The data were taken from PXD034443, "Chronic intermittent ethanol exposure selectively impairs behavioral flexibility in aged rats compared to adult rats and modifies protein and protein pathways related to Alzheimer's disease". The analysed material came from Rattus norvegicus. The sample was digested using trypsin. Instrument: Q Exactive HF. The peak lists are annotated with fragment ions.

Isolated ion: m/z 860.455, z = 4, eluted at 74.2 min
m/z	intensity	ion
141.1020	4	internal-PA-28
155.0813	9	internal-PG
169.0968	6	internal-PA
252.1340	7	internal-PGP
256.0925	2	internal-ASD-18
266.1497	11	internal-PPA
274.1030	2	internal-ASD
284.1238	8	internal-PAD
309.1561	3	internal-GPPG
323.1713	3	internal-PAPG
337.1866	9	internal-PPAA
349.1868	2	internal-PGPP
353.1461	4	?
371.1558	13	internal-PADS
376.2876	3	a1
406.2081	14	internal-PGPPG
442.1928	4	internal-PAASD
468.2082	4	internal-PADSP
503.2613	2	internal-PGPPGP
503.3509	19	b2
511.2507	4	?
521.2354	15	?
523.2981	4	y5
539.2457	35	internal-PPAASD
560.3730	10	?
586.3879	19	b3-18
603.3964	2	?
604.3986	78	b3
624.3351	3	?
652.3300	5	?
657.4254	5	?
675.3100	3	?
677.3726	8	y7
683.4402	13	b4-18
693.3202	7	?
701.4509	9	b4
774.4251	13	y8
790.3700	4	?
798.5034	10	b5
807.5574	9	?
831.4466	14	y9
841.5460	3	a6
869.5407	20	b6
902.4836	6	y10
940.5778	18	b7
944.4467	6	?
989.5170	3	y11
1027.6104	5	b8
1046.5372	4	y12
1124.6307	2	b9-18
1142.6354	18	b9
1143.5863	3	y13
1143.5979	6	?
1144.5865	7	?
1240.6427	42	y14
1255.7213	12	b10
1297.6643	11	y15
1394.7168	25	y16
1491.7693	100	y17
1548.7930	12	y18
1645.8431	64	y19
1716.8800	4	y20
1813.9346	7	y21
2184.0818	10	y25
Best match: (tmtpro)-VVTPPAASDIPADSPAPGPPGPPGSAGPPGPPGPR - 0.99
Elemental formula: C148[13C]7H241N39[15N]2O47 | Monoisotopic mass: 3437.7904 Da